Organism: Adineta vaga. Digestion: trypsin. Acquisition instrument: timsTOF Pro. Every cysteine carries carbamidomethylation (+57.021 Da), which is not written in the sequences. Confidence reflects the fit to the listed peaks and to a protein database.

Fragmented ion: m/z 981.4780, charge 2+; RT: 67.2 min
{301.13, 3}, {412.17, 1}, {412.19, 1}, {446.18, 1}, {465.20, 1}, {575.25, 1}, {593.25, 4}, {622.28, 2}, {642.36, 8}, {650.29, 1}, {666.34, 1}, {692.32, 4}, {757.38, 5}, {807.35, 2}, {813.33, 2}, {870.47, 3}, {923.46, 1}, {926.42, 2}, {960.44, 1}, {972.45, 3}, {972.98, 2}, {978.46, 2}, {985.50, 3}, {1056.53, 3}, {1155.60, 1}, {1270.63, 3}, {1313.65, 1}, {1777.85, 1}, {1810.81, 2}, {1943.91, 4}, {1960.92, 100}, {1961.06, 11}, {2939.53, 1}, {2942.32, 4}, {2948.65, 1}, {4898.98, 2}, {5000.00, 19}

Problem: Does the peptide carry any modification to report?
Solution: No, none.

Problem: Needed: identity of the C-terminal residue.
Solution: Arginine (R).

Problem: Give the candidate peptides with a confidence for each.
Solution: SPGSTYVDVADIDPEQIR (99%)

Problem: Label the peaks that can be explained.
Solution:
m/z 412.19: b5-H2O
m/z 575.25: b6-H2O
m/z 593.25: b6
m/z 642.36: y5
m/z 692.32: b7
m/z 757.38: y6
m/z 807.35: b8
m/z 870.47: y7
m/z 985.50: y8
m/z 1056.53: y9
m/z 1155.60: y10
m/z 1270.63: y11
m/z 1777.85: y16

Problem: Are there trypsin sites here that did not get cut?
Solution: None present.

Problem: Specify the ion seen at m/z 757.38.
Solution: The ion y6 accounts for m/z 757.38: the last 6 residues (DPEQIR), charge 1+.

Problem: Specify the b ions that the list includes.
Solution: b6, b7 and b8.